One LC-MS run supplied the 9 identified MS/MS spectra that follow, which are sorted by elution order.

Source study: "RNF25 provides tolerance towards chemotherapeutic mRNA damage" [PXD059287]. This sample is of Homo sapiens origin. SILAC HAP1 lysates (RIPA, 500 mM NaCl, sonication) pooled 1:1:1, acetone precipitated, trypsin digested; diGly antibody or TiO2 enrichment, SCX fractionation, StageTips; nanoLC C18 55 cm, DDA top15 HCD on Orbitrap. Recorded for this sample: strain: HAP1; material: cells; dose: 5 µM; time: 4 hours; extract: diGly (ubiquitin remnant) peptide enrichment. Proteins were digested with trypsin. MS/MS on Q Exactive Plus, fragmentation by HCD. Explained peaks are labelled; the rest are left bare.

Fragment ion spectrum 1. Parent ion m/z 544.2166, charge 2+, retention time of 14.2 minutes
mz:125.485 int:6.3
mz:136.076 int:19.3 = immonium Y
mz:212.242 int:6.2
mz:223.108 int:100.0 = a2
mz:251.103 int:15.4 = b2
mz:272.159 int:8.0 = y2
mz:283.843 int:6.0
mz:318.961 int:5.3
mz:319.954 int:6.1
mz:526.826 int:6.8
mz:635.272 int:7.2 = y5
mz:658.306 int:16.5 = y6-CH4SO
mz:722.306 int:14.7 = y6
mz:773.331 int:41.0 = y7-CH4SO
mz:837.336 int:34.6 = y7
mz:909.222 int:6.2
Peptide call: SYDSSM[Oxidation]ESR[Label:13C(6)15N(4)]
ID confidence: 0.99

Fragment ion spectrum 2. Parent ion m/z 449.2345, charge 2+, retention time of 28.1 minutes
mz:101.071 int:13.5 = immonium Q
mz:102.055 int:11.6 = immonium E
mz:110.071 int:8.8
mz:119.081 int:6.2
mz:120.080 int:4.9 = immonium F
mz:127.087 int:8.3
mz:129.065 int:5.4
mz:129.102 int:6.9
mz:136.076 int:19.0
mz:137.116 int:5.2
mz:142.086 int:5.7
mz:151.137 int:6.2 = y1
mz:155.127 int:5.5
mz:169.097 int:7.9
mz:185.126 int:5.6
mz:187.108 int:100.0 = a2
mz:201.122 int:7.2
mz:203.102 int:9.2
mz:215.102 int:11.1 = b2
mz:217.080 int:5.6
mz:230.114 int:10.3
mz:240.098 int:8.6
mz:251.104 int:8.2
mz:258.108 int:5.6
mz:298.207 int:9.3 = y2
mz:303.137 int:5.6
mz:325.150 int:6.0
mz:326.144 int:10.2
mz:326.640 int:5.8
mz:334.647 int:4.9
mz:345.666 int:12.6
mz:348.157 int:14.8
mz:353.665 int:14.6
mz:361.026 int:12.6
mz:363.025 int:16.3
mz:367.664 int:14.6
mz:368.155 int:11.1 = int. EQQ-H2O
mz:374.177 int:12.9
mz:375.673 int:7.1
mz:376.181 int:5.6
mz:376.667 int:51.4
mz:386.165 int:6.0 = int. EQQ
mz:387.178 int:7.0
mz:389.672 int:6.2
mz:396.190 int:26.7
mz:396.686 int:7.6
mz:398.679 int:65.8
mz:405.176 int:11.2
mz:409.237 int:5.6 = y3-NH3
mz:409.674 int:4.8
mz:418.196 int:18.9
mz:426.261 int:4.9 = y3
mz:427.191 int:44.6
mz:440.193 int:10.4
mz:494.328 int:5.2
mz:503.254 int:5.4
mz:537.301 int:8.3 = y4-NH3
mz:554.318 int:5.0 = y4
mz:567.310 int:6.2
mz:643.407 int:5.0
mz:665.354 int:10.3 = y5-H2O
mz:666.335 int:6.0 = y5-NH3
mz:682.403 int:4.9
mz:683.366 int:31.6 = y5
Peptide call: DVEQQFK[Label:2H(4)]
ID confidence: 0.99

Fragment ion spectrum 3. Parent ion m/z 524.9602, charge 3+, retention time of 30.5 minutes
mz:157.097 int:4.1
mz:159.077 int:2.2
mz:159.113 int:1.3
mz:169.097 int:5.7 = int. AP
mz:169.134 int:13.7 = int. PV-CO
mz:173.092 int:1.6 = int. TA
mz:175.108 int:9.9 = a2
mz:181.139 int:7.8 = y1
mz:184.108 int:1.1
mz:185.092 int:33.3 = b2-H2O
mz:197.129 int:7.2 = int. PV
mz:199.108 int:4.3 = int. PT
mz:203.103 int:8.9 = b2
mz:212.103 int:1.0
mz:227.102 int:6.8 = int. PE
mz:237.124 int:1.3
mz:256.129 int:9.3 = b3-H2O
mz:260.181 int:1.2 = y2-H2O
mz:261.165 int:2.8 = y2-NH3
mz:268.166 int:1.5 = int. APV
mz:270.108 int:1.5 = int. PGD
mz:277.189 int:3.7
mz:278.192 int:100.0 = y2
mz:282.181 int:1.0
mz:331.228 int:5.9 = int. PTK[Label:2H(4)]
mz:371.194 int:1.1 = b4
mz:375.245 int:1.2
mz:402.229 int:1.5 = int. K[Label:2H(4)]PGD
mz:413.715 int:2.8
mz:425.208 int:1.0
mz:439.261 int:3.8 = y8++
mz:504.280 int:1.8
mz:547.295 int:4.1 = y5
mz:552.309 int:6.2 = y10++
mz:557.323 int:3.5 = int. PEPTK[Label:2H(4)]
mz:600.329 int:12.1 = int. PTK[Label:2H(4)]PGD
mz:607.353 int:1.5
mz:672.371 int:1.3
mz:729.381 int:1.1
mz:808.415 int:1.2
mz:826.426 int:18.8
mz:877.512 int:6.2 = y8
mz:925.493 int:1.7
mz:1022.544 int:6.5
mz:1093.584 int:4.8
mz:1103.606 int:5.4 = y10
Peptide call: TTAPVPEPTK[Label:2H(4)]PGDPR[Label:13C(6)]
ID confidence: 0.99

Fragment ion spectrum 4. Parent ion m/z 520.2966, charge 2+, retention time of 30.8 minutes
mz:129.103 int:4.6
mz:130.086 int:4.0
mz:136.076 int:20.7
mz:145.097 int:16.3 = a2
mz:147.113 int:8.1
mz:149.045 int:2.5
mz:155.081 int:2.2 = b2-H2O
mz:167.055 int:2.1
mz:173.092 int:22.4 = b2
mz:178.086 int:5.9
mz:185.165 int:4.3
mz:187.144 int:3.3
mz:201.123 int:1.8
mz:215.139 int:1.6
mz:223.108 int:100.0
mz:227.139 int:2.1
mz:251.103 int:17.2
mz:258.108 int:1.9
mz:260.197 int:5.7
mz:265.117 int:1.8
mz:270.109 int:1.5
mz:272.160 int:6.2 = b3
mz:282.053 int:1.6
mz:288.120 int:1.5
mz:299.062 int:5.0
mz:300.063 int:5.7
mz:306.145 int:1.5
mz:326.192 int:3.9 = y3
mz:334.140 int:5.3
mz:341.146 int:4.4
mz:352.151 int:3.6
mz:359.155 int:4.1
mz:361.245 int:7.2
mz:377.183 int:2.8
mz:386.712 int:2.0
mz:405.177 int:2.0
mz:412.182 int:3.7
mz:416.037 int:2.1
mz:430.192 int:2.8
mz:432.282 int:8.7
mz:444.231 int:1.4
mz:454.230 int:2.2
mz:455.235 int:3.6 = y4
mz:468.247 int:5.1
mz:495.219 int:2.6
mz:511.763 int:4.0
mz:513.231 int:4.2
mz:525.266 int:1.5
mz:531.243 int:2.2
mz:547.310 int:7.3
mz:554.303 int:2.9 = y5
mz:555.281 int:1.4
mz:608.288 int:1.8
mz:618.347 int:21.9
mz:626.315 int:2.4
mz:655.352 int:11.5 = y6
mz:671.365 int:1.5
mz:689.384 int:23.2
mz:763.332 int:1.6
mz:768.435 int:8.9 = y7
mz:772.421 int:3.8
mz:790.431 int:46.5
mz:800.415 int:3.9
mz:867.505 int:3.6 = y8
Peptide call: TAVITVENGK[Label:13C(6)15N(2)]
ID confidence: 0.99

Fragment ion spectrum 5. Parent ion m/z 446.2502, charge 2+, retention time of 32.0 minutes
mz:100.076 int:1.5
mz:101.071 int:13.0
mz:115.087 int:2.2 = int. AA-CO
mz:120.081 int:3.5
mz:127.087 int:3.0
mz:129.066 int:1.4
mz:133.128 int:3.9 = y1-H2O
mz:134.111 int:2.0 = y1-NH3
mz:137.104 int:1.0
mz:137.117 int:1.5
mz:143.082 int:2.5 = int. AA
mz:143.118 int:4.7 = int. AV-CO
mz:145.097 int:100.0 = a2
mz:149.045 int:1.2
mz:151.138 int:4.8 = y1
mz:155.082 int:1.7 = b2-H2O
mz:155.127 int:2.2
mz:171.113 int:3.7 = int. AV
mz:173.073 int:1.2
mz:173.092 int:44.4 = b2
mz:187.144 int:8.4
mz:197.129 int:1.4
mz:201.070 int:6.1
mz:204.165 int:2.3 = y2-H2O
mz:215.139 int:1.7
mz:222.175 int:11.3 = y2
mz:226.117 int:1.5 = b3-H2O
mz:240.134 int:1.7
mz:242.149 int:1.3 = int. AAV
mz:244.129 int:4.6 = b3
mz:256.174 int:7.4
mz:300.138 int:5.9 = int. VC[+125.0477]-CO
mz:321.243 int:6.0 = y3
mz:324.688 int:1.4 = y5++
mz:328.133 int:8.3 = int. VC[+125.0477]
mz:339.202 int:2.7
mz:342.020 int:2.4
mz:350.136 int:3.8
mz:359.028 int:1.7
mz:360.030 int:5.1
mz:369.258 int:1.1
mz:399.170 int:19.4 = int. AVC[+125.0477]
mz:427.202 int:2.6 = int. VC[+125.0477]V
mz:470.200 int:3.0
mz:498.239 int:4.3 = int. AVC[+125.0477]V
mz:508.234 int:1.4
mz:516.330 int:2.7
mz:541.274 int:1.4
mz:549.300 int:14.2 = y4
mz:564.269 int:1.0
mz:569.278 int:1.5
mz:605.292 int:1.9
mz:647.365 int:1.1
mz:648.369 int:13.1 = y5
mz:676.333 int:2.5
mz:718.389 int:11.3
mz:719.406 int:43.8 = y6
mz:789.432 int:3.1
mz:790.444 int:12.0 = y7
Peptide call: TAAVC[+125.0477]VAK[+4.0251]
ID confidence: 0.90

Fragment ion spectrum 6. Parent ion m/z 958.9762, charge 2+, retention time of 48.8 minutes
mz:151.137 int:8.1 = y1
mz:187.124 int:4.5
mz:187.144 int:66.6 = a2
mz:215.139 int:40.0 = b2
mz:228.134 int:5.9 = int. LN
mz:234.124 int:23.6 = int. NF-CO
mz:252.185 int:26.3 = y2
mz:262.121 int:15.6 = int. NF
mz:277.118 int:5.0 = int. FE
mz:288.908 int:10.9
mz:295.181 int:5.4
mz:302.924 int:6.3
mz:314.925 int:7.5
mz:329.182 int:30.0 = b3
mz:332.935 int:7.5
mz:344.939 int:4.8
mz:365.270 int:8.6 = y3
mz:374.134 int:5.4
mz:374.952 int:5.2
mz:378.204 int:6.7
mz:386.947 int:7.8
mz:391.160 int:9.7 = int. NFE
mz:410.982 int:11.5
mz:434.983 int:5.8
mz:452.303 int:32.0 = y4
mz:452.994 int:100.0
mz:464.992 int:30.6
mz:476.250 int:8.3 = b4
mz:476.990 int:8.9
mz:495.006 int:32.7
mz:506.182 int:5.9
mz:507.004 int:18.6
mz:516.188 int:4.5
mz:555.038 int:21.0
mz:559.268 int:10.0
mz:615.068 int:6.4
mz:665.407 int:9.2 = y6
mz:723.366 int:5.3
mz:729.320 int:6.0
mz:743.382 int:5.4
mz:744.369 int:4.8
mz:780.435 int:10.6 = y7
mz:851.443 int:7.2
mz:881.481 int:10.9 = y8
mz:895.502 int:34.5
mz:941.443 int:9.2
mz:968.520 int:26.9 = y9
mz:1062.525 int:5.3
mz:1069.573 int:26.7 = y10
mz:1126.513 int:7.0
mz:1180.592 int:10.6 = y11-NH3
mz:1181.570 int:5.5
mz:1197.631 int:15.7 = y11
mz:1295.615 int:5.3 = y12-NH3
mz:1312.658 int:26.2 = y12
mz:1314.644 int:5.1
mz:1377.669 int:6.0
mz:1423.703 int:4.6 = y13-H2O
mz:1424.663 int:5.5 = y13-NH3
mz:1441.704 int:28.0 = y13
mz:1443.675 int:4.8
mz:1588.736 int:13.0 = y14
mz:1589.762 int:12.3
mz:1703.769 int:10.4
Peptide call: TLNFEDQTSTDNVSITK[Label:2H(4)]
ID confidence: 0.99

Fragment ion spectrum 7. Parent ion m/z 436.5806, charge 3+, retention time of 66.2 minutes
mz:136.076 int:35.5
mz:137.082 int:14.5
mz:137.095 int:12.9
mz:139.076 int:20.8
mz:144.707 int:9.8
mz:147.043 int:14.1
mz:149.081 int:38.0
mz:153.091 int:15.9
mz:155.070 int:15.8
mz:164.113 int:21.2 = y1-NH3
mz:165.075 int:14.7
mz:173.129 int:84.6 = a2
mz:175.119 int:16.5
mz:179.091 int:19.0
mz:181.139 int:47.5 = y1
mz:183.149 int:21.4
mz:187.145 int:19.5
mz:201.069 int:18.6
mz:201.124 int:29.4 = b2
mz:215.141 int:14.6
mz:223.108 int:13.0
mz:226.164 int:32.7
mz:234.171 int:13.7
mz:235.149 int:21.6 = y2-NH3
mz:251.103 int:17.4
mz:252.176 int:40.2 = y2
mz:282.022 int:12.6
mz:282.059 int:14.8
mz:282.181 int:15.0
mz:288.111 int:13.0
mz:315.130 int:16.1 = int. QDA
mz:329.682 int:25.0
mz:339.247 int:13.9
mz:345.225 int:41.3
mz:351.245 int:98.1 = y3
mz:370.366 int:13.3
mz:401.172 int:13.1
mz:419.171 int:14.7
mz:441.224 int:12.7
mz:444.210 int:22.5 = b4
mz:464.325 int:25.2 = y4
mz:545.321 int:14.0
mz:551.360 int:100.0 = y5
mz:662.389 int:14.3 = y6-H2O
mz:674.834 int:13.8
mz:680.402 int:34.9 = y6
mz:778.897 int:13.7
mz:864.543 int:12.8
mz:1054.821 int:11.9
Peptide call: TVQDALESLVAR[Label:13C(6)]
ID confidence: 0.99

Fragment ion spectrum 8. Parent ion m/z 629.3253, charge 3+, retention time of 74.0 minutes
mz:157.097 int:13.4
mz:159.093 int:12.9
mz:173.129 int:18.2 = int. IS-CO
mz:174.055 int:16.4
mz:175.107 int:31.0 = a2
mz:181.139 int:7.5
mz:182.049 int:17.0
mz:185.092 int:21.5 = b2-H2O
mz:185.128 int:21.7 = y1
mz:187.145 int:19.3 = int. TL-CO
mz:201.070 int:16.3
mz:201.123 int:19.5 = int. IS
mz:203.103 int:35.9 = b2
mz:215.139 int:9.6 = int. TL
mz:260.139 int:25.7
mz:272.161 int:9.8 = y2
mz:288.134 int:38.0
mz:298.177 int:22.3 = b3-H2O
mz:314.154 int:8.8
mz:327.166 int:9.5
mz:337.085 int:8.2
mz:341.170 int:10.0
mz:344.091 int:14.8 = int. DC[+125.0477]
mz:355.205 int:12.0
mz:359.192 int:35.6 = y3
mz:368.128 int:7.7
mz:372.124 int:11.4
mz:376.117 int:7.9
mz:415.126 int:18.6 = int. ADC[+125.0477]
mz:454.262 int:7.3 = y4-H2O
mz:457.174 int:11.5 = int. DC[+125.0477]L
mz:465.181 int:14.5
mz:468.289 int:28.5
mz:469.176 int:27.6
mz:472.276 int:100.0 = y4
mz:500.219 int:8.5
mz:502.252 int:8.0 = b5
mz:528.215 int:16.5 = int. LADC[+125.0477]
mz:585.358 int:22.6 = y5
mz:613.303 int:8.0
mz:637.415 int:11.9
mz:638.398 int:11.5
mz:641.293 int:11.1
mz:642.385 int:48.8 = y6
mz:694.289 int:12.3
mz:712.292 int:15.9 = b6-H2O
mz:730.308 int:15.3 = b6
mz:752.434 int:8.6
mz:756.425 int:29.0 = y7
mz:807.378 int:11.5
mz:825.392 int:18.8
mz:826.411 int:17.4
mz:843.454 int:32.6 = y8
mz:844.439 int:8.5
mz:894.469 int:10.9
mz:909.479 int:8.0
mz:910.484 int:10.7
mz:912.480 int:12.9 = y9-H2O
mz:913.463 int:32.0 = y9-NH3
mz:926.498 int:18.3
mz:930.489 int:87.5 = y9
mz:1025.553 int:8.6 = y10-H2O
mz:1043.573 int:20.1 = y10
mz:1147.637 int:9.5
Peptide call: TTLADC[+125.0477]LISSNGIISSR[+10.0083]
ID confidence: 0.90

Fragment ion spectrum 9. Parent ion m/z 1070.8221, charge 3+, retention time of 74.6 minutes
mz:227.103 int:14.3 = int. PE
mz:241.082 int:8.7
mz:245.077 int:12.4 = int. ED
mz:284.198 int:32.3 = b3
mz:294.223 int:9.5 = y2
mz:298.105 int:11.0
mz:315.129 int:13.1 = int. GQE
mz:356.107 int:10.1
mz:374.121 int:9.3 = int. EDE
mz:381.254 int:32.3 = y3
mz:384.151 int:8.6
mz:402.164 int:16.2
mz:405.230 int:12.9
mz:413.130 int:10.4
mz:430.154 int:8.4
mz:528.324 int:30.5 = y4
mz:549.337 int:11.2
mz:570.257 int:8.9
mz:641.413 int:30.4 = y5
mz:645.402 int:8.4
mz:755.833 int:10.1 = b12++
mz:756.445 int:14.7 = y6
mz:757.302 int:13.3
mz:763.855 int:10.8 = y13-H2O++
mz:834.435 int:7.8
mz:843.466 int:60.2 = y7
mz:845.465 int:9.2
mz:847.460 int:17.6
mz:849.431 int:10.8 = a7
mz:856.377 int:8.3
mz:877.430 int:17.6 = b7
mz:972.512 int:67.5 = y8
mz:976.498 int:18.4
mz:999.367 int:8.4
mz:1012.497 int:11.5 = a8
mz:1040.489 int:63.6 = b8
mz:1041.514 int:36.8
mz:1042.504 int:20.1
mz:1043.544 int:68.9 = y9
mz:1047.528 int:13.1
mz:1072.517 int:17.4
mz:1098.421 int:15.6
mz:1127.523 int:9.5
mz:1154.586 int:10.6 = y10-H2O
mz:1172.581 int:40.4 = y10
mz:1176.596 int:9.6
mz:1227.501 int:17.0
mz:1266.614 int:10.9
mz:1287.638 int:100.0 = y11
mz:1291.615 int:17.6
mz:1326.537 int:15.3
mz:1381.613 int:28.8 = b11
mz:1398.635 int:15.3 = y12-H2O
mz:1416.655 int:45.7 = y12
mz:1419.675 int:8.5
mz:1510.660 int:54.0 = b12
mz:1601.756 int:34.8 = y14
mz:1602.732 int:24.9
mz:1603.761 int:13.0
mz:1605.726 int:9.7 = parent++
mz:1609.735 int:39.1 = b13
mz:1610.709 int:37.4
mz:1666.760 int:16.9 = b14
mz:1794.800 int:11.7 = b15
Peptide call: ALVLDC[+125.0477]HYPEDEVGQEDEAESDIFSIR[+6.0201]
ID confidence: 0.90